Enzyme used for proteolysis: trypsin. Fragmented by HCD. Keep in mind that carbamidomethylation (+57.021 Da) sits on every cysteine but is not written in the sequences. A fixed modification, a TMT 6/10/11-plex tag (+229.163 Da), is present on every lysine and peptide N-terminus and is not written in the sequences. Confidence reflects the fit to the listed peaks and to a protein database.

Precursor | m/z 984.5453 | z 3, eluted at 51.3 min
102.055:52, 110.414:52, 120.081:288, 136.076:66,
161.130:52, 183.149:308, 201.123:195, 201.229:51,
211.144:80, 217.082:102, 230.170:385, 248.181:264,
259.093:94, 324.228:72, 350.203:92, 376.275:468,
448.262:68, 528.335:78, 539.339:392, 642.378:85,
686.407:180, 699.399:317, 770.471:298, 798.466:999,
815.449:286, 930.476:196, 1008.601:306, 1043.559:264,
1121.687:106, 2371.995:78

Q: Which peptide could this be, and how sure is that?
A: QGLNGVPILSEEELSLLDEFYK
Match probability: 0.99

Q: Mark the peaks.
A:
imm E	102.055
imm F	120.081
imm Y	136.076
int(PI-28)	183.149
int(LS)	201.123
int(PI)	211.144
int(SE)	217.082
whole tag	230.170
int(EE)	259.093
int(PIL)	324.228
y1	376.275
b3	528.335
y2	539.339
b4	642.378
y3	686.407
b5	699.399
a6	770.471
b6	798.466
y4	815.449
y5	930.476
b8	1008.601
y6	1043.559
b9	1121.687

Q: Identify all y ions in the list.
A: y1, y2, y3, y4, y5 and y6.

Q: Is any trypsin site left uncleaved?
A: No missed sites.

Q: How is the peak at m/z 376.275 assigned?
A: Ion y1 is the peak at m/z 376.275: the last residue (K), charge 1+.